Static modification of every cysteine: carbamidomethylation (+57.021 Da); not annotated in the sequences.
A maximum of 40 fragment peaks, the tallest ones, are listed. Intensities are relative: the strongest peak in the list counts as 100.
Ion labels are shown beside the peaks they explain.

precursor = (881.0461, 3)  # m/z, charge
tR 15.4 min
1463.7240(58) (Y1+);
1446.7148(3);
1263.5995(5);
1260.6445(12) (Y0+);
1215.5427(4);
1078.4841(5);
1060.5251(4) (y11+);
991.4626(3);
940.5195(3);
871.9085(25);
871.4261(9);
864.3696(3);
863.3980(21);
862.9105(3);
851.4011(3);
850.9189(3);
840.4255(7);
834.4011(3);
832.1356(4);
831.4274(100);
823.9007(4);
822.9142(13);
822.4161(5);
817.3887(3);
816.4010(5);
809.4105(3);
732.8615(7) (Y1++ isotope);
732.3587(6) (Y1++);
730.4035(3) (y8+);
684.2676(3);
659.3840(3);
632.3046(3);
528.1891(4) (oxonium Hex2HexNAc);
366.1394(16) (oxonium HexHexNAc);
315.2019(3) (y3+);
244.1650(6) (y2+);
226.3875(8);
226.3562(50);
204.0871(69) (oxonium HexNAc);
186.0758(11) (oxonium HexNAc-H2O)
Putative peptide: SISEN(+1378.48)ATATAAPK at M+2 - fairly confident
Theoretical neutral mass: 2638.1114 Da | Matched intensity: 40% | Cleavages seen: 4 of 12 | From protein: SUN domain-containing ossification factor (SUCO, Q9UBS9) | Protein's organism: Homo sapiens | Neutral mass: 2640.116 Da (M+2 peak) | Residues whose order the peaks leave open: S1-I2, S3-N5, A6-A10, P12-K13

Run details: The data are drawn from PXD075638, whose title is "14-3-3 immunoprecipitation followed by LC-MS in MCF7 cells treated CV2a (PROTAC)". The sample analysed here came from Homo sapiens. Experimental condition: strain: MCF7; material: cells; extract: pan-14-3-3 immunoprecipitation. Cleavage enzyme: trypsin. The instrument in this experiment was Orbitrap Exploris 480; ions were fragmented by HCD.